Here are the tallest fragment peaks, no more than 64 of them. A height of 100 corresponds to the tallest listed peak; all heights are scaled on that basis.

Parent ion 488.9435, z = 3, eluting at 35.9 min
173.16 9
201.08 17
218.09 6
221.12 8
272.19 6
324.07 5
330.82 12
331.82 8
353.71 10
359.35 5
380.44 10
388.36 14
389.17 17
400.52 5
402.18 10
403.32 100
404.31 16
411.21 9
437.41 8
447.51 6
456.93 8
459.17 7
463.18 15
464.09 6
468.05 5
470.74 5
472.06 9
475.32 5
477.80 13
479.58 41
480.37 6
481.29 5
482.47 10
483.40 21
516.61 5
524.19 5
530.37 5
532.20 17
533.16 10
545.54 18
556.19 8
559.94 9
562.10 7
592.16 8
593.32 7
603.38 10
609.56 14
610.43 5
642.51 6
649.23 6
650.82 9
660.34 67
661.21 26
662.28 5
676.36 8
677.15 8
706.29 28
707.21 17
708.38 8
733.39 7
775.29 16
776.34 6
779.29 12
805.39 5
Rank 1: HIVLENVQNASLK
Estimated confidence: 0.99
Mods: none | Chemical formula: C64H109N19O20 | Share of listed intensity explained: 43% | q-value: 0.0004 | Observed mass: 1463.809 Da | Residues the ladder does not order: H1-L4, L12-K13
Peak assignments: y6^2 = 330.82; b6^2 = 353.71; y7^2 = 380.44; b7^2 = 403.32; y8^2 = 437.41; b4 = 463.18; b4 M+1 = 464.09; b9^2 = 524.19; y5 = 532.20; b10^2 = 559.94; b5 = 592.16; b11^2 = 603.38; b12-18^2 = 650.82; y6 = 660.34; y6 M+1 = 661.21; b6 = 706.29; b7 = 805.39

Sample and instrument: Untargeted LC-MS runs of samples labelled Opuntia (prickly pear cactus), in two groups coded E and EndoR that were acquired on different occasions. Digestion was done with trypsin. The method of fragmentation was CID. MS2 resolution: low (0.5 m/z tolerance).